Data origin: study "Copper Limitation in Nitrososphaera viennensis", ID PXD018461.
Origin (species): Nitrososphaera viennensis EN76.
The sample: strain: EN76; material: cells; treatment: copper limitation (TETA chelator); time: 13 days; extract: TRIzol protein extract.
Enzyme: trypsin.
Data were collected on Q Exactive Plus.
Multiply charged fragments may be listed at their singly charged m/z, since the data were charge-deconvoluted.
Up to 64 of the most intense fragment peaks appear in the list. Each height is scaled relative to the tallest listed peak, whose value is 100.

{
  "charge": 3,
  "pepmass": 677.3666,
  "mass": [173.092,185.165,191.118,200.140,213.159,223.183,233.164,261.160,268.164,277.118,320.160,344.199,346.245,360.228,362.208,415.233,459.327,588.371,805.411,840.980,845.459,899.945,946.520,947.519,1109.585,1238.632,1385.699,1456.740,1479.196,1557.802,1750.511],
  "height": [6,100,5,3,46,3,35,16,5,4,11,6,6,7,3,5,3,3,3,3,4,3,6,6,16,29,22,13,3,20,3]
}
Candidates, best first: {"VIFITAFEYTQEEIAKK": "secure"}
Mods: none
Molecular formula: C96H148N20O28
Explained intensity: 92%
Cleavages seen: 12 of 16
Order not shown by the fragments: V1-I2, Q11-E12, A15-K17
Fragment ions:
mz,ion
185.165,a(2)
213.159,b(2)
233.164,int IF-CO
1238.632,y(10)
1385.699,y(11)
1557.802,y(13)
1109.585,y(9)
261.160,int IF
1456.740,y(12)
320.160,int TAF
360.228,b(3)
947.519,y(8) isotope
346.245,y(3)
173.092,int TA
946.520,y(8)
344.199,int FIT-H2O
277.118,int FE
845.459,y(7)
588.371,y(5)
200.140,int AK
459.327,y(4)
362.208,int FIT